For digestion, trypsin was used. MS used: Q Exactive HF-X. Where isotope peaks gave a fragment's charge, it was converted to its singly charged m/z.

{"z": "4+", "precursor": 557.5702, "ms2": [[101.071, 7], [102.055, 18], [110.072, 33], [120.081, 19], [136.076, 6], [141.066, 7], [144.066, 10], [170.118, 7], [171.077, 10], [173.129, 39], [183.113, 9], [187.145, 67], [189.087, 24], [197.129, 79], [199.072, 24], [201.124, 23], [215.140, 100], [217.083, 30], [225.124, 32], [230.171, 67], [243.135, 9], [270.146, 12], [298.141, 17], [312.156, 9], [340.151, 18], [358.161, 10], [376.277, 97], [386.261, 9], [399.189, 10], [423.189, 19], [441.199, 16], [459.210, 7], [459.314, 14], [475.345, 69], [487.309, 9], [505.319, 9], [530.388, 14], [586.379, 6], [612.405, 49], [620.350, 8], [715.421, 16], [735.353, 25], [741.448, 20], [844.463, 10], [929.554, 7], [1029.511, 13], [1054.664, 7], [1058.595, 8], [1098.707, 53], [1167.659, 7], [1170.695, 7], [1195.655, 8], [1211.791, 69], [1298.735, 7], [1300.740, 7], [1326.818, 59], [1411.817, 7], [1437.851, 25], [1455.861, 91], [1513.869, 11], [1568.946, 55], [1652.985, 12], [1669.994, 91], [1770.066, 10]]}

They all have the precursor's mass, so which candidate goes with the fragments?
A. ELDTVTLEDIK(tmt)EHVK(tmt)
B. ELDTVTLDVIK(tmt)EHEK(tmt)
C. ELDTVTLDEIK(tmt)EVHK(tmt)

A. Series b and y, matched ions: 13 for A, 8 for B and 11 for C.

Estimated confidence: 0.99
Fragment ions: 215.140 [a2], 376.277 [y1], 1455.861 [y8], 1669.994 [y10], 475.345 [y2], 1211.791 [y6], 230.171 [tag ion], 1326.818 [y7], 1568.946 [y9], 1098.707 [y5], 612.405 [y3], 173.129 [int TV-28], 110.072 [immonium H], 225.124 [b2-18], 217.083 [int DT], 1437.851 [y8-18], 189.087 [int DT-28], 199.072 [int DT-18], 201.124 [int TV], 741.448 [y4], 340.151 [b3-18], 102.055 [a1], 715.421 [int EDIK(tmt)], 441.199 [b4-18], 459.314 [int K(tmt)E-28], 358.161 [b3], 243.135 [b2], 183.113 [int TV-18], 487.309 [int K(tmt)E], 459.210 [b4], 586.379 [int DIK(tmt)]